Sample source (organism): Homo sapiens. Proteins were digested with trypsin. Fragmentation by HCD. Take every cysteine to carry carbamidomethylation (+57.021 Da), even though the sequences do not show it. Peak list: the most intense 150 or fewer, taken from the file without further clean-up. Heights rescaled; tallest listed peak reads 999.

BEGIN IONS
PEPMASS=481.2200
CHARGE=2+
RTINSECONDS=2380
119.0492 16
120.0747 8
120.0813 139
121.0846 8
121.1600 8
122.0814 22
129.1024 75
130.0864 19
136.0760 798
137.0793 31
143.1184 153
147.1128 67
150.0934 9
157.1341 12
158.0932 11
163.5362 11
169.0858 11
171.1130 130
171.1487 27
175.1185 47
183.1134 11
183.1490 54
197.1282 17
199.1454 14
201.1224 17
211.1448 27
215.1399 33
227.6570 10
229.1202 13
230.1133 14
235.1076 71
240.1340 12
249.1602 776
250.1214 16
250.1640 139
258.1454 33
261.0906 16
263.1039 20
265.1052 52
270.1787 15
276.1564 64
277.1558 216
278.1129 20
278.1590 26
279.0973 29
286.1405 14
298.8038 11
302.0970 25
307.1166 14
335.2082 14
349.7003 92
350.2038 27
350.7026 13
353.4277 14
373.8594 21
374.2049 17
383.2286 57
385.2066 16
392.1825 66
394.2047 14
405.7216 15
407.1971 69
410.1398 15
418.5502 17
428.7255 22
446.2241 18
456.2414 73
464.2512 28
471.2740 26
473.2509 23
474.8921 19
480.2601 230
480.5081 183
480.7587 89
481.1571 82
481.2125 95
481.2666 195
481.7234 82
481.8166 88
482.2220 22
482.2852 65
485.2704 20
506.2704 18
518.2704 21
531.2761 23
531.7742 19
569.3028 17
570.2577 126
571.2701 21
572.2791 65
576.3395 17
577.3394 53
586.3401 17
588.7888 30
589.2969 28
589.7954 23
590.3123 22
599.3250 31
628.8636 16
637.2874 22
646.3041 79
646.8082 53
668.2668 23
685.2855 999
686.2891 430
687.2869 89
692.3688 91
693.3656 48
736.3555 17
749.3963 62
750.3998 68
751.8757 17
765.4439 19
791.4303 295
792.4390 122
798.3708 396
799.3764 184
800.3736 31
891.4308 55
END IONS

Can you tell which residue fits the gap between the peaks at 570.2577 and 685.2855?
A residue mass of 115.0269, that of aspartate (D), matches the observed gap of 115.0278.

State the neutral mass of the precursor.
960.425 Da, from (m/z − 1.00728) × 2.

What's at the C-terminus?
K, lysine.

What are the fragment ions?
y5 at 685.2855, immonium Y at 136.0760, a2 at 249.1602, y5 isotope at 686.2891, y6 at 798.3708, b2 at 277.1558, y6 isotope at 799.3764, a2 isotope at 250.1640, y4 at 570.2577, y5 2nd isotope at 687.2869, y1-H2O at 129.1024, y3 at 407.1971, y1 at 147.1128, b3 at 392.1825, y2 at 276.1564, y2-H2O at 258.1454, y6 2nd isotope at 800.3736, immonium Y isotope at 137.0793, internal-DY at 279.0973, b2 isotope at 278.1590, b5-H2O at 668.2668, y1-NH3 at 130.0864, internal-LD-CO at 201.1224, internal-MQ[+0.9840] at 261.0906, internal-DYM at 410.1398, internal-LD at 229.1202

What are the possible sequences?
YLDYMQ[+0.9840]K
Match confidence: 99%

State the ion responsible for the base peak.
m/z 685.2855 is y5: the last 5 residues (DYMQK), charge 1+.

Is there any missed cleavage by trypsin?
None present.

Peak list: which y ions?
y1, y2, y3, y4, y5 and y6.